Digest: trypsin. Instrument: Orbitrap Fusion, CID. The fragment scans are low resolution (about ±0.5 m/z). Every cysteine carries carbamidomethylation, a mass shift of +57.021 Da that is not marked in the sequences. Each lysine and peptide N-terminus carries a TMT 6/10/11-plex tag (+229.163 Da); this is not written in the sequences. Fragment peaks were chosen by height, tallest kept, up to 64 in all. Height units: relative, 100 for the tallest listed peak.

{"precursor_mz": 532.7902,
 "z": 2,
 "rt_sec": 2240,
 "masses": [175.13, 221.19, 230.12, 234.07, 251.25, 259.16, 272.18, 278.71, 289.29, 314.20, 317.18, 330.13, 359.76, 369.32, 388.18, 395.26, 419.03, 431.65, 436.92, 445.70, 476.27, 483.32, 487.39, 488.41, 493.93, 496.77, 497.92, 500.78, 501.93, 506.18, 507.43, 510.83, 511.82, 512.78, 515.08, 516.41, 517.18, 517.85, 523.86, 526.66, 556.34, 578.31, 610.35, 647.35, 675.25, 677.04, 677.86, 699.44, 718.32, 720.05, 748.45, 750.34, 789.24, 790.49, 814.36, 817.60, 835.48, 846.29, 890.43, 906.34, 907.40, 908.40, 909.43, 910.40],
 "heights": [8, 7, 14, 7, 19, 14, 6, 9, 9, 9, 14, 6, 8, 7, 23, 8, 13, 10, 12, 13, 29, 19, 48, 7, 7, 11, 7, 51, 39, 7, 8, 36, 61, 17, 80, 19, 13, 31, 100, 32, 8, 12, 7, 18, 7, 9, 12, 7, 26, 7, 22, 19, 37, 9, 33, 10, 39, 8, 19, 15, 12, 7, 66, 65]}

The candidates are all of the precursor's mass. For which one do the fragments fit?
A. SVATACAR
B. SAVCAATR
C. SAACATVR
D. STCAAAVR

Choice B, SAVCAATR. How many b and y ions match? 7 for A, 12 for B, 6 for C and 8 for D.

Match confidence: confident
Matched peaks: y1 175.13, y5 578.31, y7 748.45, b1 317.18, b2 388.18, b3 487.39, b4 647.35, b5 718.32, b6 789.24, b7 890.43, y2-NH3 259.16, precursor-H2O(2+) 523.86, b3 13C 488.41